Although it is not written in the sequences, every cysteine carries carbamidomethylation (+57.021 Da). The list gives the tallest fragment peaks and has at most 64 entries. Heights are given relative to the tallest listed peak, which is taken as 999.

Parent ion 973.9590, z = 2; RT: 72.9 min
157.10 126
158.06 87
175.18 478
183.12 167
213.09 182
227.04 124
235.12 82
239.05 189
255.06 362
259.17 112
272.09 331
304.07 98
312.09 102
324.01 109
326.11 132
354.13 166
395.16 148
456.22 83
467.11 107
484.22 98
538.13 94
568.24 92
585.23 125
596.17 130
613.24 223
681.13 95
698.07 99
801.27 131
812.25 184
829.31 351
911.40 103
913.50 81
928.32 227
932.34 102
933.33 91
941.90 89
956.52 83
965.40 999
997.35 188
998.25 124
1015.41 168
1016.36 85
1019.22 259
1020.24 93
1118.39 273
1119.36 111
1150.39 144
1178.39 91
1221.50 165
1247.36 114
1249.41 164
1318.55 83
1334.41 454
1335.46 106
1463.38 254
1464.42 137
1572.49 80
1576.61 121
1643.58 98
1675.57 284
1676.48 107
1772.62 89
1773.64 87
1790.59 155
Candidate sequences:
1. RDVIESEVSYACM[Dioxidation]VTR, probability 90%
Mods: dioxidation on M13
Formula: C79H131N23O30S2
Error: +8.3 ppm
Share of listed intensity explained: 69%
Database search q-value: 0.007
Protein: Putative major head protein (ORF122, F1D1E5)
Position in protein: 312-327
Observed mass: 1945.903 Da
Peak annotations:
* 175.18 = y(1)
* 1334.41 = y(11)
* 255.06 = b(2)-NH3
* 829.31 = b(7)
* 272.09 = b(2)
* 1675.57 = y(14)
* 1118.39 = y(9)
* 1019.22 = y(8)
* 1463.38 = y(12)
* 928.32 = b(8)
* 613.24 = b(5)
* 997.35 = b(9)-H2O
* 812.25 = b(7)-NH3
* 1015.41 = b(9)
* 354.13 = b(3)-NH3
* 1221.50 = a(11)
* 1249.41 = b(11)
* 1790.59 = y(15)
* 1464.42 = y(12) M+1
* 801.27 = a(7)
* 596.17 = b(5)-NH3
* 157.10 = y(1)-H2O
* 585.23 = a(5)
* 998.25 = b(9)-H2O M+1
* 1576.61 = y(13)
* 1247.36 = y(10)
* 1119.36 = y(9) M+1
* 1676.48 = y(14) M+1
* 467.11 = b(4)-NH3
* 1335.46 = y(11) M+1
* 911.40 = b(8)-NH3
* 932.34 = y(7)
* 698.07 = y(5)
* 484.22 = b(4)
* 681.13 = y(5)-NH3
* 538.13 = y(4)
* 1020.24 = y(8) M+1
* 1178.39 = b(10)
* 1772.62 = b(15)
* 1773.64 = b(15) M+1
* 1016.36 = b(9) M+1
* 456.22 = a(4)
* 1572.49 = b(13)

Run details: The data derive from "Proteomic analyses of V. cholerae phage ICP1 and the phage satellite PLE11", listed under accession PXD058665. Species listed for the study: Vibrio cholerae O1 biovar El Tor str. N16961 and Vibrio phage ICP1_2006_E. The study asks whether the phage satellite PLE11 builds hybrid tails from its own and ICP1 phage tail proteins. Purified virions from ICP1 infection of PLE-negative Vibrio cholerae (ICP1 virions) and of PLE11-positive V. cholerae (PLE11 virions) were analysed by gel-based proteomics to find their structural protein composition. The sample: strain: ICP1_2006_Dha_E deltaCRISPR deltacas2-3; material: purified ICP1 virions; genotype: PLE-negative host; treatment: infection with ICP1_2006_Dha_E deltaCRISPR deltacas2-3 at MOI 2.5. Digestion protease: trypsin. Fragmentation was carried out by HCD, with Orbitrap Fusion Lumos as the instrument. Low-resolution MS/MS; allow 0.5 m/z on fragment masses.